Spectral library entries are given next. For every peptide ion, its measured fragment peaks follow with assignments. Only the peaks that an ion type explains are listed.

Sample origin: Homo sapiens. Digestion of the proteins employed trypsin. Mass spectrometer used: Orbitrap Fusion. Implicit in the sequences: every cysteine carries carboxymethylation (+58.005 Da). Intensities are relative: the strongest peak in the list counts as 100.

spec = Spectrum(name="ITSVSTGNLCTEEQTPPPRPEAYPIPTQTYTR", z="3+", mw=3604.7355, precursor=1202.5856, ms2={159.114: (4, "int(SV-CO)"), 187.108: (3, "int(SV)"), 187.145: (7, "a2"), 197.129: (6, "b2-H2O"), 215.140: (8, "b2"), 274.141: (3, "int(SVS)"), 284.162: (25, "b3-H2O"), 302.172: (4, "b3"), 360.155: (2, "int(STGN)"), 373.246: (4, "a4"), 375.191: (2, "int(TSVS)"), 383.231: (11, "b4-H2O"), 401.242: (2, "b4"), 433.725: (1, "y7^2"), 470.263: (2, "b5-H2O"), 488.276: (2, "b5"), 743.367: (2, "b8-NH3"), 760.388: (3, "b8"), 866.441: (16, "y7"), 873.472: (4, "b9"), 895.470: (6, "y15^2"), 943.999: (16, "y16^2"), 984.010: (4, "y17-NH3^2"), 992.524: (100, "y17^2"), 1043.047: (17, "y18^2"), 1076.578: (8, "y9"), 1098.563: (4, "y19-NH3^2"), 1107.082: (6, "y19^2"), 1162.596: (2, "y20-H2O^2"), 1171.597: (9, "y20^2"), 1227.613: (2, "y21-NH3^2"), 1236.119: (7, "y21^2"), 1286.642: (11, "y22^2"), 1358.139: (2, "y23-H2O^2"), 1367.151: (19, "y23^2"), 1423.683: (5, "y24^2"), 1424.195: (11, "y24^2 13C"), 1480.717: (4, "y25^2"), 1509.230: (11, "y26^2"), 1536.768: (2, "y13"), 1559.746: (5, "y27^2"), 1594.759: (3, "y28-NH3^2"), 1603.268: (10, "y28^2")})
Reliability: confident, 99%

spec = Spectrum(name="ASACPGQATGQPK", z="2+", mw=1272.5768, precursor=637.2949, ms2={129.102: (22, "y1-H2O"), 147.113: (15, "y1"), 159.078: (12, "b2"), 212.103: (55, "b3-H2O"), 230.115: (10, "b3"), 244.166: (17, "y2"), 283.143: (10, "int(PGQ)"), 433.729: (11, "y9-NH3^2"), 442.239: (35, "y9^2"), 530.287: (17, "y5"), 786.424: (13, "y8"), 883.468: (100, "y9"), 1044.473: (11, "y10")})
Reliability: confident, 99%